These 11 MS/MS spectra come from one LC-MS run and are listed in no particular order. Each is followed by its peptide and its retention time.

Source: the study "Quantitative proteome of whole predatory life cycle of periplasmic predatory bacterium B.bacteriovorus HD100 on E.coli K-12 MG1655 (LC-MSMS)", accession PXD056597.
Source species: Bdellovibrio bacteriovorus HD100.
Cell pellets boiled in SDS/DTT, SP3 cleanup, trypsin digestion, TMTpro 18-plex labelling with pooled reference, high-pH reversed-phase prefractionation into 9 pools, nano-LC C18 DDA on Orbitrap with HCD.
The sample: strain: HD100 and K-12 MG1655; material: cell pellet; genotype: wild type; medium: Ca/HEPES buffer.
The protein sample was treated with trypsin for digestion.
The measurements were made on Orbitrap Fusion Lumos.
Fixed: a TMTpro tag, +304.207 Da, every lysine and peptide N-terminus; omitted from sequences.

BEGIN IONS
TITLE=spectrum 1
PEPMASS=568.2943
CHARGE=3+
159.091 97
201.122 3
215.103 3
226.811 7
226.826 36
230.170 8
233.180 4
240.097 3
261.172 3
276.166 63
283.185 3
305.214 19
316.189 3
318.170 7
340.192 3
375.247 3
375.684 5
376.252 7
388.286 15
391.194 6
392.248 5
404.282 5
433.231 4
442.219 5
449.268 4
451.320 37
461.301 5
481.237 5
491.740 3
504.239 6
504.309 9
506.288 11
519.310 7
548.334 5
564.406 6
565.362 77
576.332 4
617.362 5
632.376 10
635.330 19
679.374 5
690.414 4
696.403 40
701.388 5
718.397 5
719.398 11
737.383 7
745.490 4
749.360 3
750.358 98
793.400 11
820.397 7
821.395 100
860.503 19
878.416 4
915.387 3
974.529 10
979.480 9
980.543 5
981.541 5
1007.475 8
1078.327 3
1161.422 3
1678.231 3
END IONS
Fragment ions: 451.320 [y1 +K]; 565.362 [y2 +N]; 283.185 [y2²⁺]; 696.403 [y3 +M]; 392.248 [b1 +S]; 449.268 [b2 +G]; 506.288 [b3 +G]; 635.330 [b4 +E]; 750.358 [b5 +D]; 821.395 [b6 +A]; 1007.475 [b7 +W]; 548.334 [y2-NH3]; 679.374 [y3-NH3]; 340.192 [y3-NH3²⁺]; 433.231 [y4-NH3²⁺]; 793.400 [a6]; 979.480 [a7]; 159.091 [imm. W]; 305.214 [whole tag]
Top candidate: SGGEDAWMNK (confidence 0.99)
Elution time: 57.3 minutes

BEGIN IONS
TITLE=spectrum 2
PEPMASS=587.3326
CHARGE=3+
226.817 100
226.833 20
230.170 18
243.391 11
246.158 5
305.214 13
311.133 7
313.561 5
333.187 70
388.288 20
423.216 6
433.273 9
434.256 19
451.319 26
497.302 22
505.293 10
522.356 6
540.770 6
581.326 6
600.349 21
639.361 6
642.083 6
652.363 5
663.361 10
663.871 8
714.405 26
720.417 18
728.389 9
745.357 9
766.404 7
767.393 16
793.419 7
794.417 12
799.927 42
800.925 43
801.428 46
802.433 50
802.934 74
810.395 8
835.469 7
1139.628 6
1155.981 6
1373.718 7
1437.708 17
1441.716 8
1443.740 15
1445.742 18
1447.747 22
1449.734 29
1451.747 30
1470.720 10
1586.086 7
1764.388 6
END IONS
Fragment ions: 246.158 [y2 +AR]; 333.187 [y3 +S]; 497.302 [y6²⁺ +KID]; 663.871 [y9²⁺ +AFD]; 434.256 [b1 +E]; 505.293 [b2 +A]; 652.363 [b3 +F]; 767.393 [b4 +D]; 600.349 [b5²⁺ +K]; 714.405 [b7²⁺ +ID]; 581.326 [precursor-H2O³⁺]; 305.214 [whole tag]
Top candidate: EAFDKIDSAR (confidence 0.99)
Elution time: 55.4 minutes

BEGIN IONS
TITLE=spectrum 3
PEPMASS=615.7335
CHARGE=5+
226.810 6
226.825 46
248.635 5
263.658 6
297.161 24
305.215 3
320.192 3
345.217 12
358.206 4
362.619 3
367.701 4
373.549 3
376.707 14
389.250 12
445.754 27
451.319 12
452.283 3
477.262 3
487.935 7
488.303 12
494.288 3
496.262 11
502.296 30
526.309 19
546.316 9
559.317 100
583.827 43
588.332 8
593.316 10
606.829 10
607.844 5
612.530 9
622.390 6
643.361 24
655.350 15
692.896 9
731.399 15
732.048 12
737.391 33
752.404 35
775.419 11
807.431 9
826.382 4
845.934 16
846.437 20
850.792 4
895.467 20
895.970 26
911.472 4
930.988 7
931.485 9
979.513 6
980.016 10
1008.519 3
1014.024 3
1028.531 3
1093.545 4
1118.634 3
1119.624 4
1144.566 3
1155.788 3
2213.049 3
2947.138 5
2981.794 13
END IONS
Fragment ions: 389.250 [y3 +TLR]; 526.309 [y4 +H]; 263.658 [y4²⁺]; 655.350 [y5 +E]; 752.404 [y6 +P]; 376.707 [y6²⁺]; 731.399 [y12²⁺]; 487.935 [y12³⁺]; 845.934 [y14²⁺ +ND]; 895.467 [y15²⁺ +V]; 930.988 [y16²⁺ +A]; 345.217 [b3²⁺ +RLD]; 445.754 [b5²⁺ +SN]; 502.296 [b6²⁺ +L]; 559.317 [b7²⁺ +N]; 607.844 [b8²⁺ +P]; 643.361 [b9²⁺ +A]; 692.896 [b10²⁺ +V]; 807.431 [b12²⁺ +ND]; 737.391 [b17³⁺]; 367.701 [y6-H2O²⁺]; 305.215 [whole tag]; 846.437 [y14²⁺ isotope]; 895.970 [y15²⁺ isotope]; 931.485 [y16²⁺ isotope]
Top candidate: RLDSNLNPAVNDQRPTNLPEHTLR (confidence 0.99)
Elution time: 51.5 minutes

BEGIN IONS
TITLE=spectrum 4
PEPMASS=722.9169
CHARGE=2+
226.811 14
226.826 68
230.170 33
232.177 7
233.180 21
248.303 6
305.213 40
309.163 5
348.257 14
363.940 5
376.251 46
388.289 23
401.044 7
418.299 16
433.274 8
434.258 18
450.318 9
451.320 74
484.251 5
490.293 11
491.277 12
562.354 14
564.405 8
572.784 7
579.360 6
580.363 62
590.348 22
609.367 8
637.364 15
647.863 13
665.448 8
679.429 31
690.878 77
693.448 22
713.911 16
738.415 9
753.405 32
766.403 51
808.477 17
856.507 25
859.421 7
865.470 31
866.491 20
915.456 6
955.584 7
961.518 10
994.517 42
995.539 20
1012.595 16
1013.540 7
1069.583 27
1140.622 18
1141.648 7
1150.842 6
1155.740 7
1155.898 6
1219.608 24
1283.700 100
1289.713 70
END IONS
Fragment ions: 451.320 [y1 +K]; 580.363 [y2 +E]; 679.429 [y3 +V]; 808.477 [y4 +E]; 1069.583 [y7 +GGF]; 376.251 [b1 +A]; 433.274 [b2 +G]; 490.293 [b3 +G]; 637.364 [b4 +F]; 766.403 [b5 +E]; 865.470 [b6 +V]; 994.517 [b7 +E]; 562.354 [y2-H2O]; 995.539 [y6-NH3]; 348.257 [a1]; 609.367 [a4]; 738.415 [a5]; 713.911 [precursor-H2O²⁺]; 305.213 [whole tag]
Top candidate: AGGFEVEK (confidence 0.99)
Elution time: 57.3 minutes

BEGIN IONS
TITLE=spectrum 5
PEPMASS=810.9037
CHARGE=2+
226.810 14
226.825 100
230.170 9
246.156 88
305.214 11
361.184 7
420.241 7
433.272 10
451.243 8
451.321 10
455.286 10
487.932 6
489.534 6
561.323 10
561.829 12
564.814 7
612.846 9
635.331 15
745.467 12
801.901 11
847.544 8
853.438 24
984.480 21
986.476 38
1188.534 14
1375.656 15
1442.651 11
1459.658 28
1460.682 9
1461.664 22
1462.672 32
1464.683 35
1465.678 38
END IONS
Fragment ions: 246.156 [y2 +AR]; 361.184 [y3 +D]; 986.476 [y8]; 1188.534 [y10 +SD]; 433.272 [b1 +Q]; 635.331 [b3 +SD]; 853.438 [b5 +FA]; 984.480 [b6 +M]; 1375.656 [b9 +IYD]; 801.901 [precursor-H2O²⁺]; 305.214 [whole tag]
Top candidate: QSDFAMIYDAR (confidence 0.99)
Elution time: 69.2 minutes

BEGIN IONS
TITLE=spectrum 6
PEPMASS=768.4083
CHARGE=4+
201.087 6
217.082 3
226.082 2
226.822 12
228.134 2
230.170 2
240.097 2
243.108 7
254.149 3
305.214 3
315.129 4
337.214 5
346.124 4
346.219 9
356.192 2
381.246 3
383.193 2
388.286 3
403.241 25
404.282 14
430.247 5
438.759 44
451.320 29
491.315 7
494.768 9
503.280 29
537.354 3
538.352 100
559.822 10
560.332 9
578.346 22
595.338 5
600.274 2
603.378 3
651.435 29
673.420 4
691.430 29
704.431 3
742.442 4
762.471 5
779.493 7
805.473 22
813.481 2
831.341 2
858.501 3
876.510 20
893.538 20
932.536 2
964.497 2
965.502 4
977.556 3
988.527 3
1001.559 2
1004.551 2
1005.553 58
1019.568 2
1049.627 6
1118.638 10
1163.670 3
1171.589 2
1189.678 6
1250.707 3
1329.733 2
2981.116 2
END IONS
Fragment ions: 451.320 [y1 +K]; 538.352 [y2 +S]; 651.435 [y3 +I]; 779.493 [y4 +Q]; 893.538 [y5 +N]; 1049.627 [y7 +GV]; 1163.670 [y8 +N]; 1250.707 [y9 +S]; 404.282 [b1 +V]; 491.315 [b2 +S]; 578.346 [b3 +S]; 691.430 [b4 +L]; 805.473 [b5 +N]; 876.510 [b6 +A]; 1005.553 [b7 +E]; 1118.638 [b8 +I]; 1189.678 [b9 +A]; 762.471 [y4-NH3]; 381.246 [y4-H2O²⁺]; 438.759 [y5-NH3²⁺]; 560.332 [b3-H2O]; 673.420 [b4-H2O]; 858.501 [b6-H2O]; 988.527 [b7-NH3]; 1329.733 [b11-H2O]; 977.556 [a7]; 201.087 [int. AE]; 217.082 [int. SE]; 228.134 [int. LN]; 243.108 [int. NQ]; 315.129 [int. NAE]; 346.124 [int. SEE]; 356.192 [int. NQI]; 305.214 [whole tag]
Top candidate: VSSLNAEIASASEEQSNGVNQISK (confidence 0.99)
Elution time: 70.7 minutes

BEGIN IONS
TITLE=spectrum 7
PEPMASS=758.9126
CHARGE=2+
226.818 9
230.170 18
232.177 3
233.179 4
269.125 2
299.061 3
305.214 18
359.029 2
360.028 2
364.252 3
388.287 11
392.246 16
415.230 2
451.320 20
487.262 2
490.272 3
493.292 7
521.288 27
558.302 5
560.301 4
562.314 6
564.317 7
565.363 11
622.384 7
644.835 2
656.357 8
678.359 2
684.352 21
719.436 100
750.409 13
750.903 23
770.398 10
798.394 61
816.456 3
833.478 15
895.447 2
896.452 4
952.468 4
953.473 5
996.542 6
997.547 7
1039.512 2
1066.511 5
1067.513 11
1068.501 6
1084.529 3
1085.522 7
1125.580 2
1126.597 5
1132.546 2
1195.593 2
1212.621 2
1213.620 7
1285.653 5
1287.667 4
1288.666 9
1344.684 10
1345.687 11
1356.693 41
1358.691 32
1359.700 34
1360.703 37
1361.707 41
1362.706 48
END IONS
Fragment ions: 451.320 [y1 +K]; 565.363 [y2 +N]; 622.384 [y3 +G]; 719.436 [y4 +P]; 833.478 [y5 +N]; 996.542 [y6 +Y]; 1125.580 [y7 +E]; 392.246 [b1 +S]; 521.288 [b2 +E]; 684.352 [b3 +Y]; 798.394 [b4 +N]; 895.447 [b5 +P]; 952.468 [b6 +G]; 1066.511 [b7 +N]; 816.456 [y5-NH3]; 364.252 [a1]; 493.292 [a2]; 656.357 [a3]; 770.398 [a4]; 750.409 [precursor-NH3²⁺]; 269.125 [int. NPG]; 305.214 [whole tag]; 997.547 [y6 isotope]
Top candidate: SEYNPGNK (confidence 0.99)
Elution time: 40.1 minutes

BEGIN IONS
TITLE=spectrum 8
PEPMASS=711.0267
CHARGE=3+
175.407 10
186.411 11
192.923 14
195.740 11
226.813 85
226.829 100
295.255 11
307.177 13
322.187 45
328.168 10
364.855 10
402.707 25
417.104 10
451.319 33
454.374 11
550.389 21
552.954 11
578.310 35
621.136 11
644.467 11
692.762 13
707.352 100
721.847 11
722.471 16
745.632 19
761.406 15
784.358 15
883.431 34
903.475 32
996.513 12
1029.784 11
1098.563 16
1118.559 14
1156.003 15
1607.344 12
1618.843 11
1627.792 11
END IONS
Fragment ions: 322.187 [y2 +FR]; 784.358 [y6]; 883.431 [y7 +V]; 996.513 [y8 +I]; 578.310 [b3 +GTD]; 707.352 [b4 +E]; 903.475 [b6 +PV]; 328.168 [int. PVM]
Top candidate: GTDEPVMTIVEFADFR (confidence 0.99)
Elution time: 91.1 minutes

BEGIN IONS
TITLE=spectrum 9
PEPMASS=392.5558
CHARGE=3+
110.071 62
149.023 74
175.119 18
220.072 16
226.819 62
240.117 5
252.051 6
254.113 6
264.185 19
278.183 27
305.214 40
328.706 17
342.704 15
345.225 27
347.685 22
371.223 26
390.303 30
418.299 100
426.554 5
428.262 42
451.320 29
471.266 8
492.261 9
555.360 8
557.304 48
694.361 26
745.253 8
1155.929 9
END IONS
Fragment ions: 175.119 [y1 +R]; 345.225 [y3 +GL]; 492.261 [y4 +M[Oxidation]]; 418.299 [b1 +L]; 555.360 [b2 +H]; 278.183 [b2²⁺]; 342.704 [b3²⁺ +E]; 428.262 [y4-CH4SO]; 557.304 [y5-CH4SO]; 694.361 [y6-CH4SO]; 390.303 [a1]; 371.223 [precursor-CH4SO³⁺]; 110.071 [imm. H]; 305.214 [whole tag]
Top candidate: LHEM[Oxidation]GLR (confidence 0.98)
Elution time: 36.0 minutes

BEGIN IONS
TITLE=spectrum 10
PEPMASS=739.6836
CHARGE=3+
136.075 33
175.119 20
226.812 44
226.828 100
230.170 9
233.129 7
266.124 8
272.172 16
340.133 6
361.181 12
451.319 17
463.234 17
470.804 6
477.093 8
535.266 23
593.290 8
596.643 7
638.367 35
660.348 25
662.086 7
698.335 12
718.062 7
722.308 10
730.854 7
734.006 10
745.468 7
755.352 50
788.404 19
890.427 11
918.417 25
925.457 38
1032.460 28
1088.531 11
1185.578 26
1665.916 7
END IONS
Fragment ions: 175.119 [y1 +R]; 361.181 [y3 +AD]; 660.348 [y5 +WL]; 788.404 [y6 +Q]; 925.457 [y7 +H]; 463.234 [y7²⁺]; 1088.531 [y8 +Y]; 1185.578 [y9 +P]; 593.290 [y9²⁺]; 535.266 [b2 +DD]; 698.335 [b3 +Y]; 755.352 [b4 +G]; 918.417 [b5 +Y]; 1032.460 [b6 +N]; 890.427 [a5]; 734.006 [precursor-NH3³⁺]; 266.124 [int. HQ]; 136.075 [imm. Y]
Top candidate: DDYGYNPYHQWLADR (confidence 0.99)
Elution time: 66.0 minutes

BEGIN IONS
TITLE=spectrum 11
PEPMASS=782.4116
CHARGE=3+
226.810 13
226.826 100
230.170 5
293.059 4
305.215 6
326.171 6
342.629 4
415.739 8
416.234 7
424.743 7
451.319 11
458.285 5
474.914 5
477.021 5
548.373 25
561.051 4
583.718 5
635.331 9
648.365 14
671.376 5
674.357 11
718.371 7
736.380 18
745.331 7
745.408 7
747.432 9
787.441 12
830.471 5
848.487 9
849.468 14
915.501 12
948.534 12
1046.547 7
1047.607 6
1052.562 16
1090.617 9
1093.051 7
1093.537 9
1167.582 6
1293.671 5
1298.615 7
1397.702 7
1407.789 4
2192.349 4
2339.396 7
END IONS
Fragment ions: 674.357 [y6]; 787.441 [y7 +L]; 915.501 [y8 +Q]; 1052.562 [y9 +H]; 1167.582 [y10 +D]; 1298.615 [y11 +M]; 1397.702 [y12 +V]; 635.331 [b4]; 736.380 [b5 +T]; 849.468 [b6 +I]; 948.534 [b7 +V]; 1047.607 [b8 +V]; 1293.671 [b10 +MD]; 718.371 [b5-H2O]; 305.215 [whole tag]
Top candidate: DSGATIVVMDHQLSGVQQR (confidence 0.99)
Elution time: 62.1 minutes